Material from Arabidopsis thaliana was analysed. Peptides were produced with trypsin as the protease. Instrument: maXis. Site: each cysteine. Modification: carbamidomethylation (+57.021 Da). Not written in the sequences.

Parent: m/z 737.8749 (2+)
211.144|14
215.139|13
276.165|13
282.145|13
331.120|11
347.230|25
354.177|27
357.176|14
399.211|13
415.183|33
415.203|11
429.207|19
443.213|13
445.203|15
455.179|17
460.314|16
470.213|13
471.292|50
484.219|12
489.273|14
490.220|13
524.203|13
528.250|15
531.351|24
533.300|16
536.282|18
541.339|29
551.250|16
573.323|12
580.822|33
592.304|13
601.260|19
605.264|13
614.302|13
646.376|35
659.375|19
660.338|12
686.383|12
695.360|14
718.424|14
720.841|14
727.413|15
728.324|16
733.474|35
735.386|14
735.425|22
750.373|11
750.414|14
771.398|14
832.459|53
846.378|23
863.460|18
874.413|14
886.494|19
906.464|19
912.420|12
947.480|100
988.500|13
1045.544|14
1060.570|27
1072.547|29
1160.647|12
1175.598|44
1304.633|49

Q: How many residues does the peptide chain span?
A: 13 residues long.

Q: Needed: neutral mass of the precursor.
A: With 1.00728 as the proton mass, (m/z − 1.00728) × 2 = 1473.735 Da.

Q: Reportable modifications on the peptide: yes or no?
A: None.

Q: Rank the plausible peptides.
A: {"AVEDIDWDALTVK": 0.99}

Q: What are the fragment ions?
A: b3-H2O (282.15), y3 (347.23), b4 (415.18), y4 (460.31), y5 (531.35), y6 (646.38), y7 (832.46), y8 (947.48), y9 (1060.57), y10 (1175.60), y11 (1304.63)

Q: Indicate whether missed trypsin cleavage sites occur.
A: No missed sites.